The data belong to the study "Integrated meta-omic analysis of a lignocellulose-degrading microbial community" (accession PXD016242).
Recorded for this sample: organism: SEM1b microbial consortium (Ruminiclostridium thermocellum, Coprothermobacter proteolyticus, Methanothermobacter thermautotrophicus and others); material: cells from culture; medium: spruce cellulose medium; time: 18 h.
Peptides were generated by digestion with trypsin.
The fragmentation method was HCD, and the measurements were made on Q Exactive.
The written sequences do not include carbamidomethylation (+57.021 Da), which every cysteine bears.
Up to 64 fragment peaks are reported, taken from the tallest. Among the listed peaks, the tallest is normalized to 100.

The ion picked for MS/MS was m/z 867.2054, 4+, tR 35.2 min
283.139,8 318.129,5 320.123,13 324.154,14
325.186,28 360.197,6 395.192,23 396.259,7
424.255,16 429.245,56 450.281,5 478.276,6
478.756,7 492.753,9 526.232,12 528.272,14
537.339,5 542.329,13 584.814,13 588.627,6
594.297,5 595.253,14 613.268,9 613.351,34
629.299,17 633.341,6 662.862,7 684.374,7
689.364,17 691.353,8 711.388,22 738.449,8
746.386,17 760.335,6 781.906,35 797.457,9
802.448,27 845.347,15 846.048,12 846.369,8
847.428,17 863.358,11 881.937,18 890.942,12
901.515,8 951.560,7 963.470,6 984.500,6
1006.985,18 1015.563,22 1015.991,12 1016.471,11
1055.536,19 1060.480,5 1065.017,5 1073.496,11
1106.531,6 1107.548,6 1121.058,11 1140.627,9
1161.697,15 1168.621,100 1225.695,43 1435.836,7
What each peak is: 429.245 = y4; 542.329 = y5; 802.448 = y7; 901.515 = y8; 1015.563 = y9; 1225.695 = y11; 613.351 = y11(2+); 1435.836 = y13; 478.276 = b4; 984.500 = b9; 492.753 = b9(2+); 1055.536 = b10; 528.272 = b10(2+); 1168.621 = b11; 584.814 = b11(2+); 633.341 = b12(2+); 746.386 = b14(2+); 781.906 = b15(2+); 890.942 = b17(2+); 594.297 = b17(3+); 1015.991 = b19(2+); 1121.058 = b21(2+); 738.449 = y7-CH4SO; 951.560 = y9-CH4SO; 1161.697 = y11-CH4SO; 881.937 = b17-H2O(2+); 963.470 = b18-H2O(2+); 1006.985 = b19-H2O(2+); 450.281 = a4; 1140.627 = a11; 283.139 = internal PGQ; 324.154 = internal PPE; 325.186 = internal PLN; 360.197 = internal VIM(ox); 395.192 = internal PPEA; 424.255 = internal PLNV; 526.232 = internal PPEAM; 537.339 = internal PLNVI; 613.268 = internal PPEAMS; 684.374 = internal PLNVIM(ox)
Proposed peptide: ILNHPNTGHALPPEAMSYSPIPLNVIM(ox)LPGQK
Assignment confidence: 99%
Molecular formula: C156H249N41O44S2
Monoisotopic mass: 3464.7949 Da
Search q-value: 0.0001
Species: Coprothermobacter proteolyticus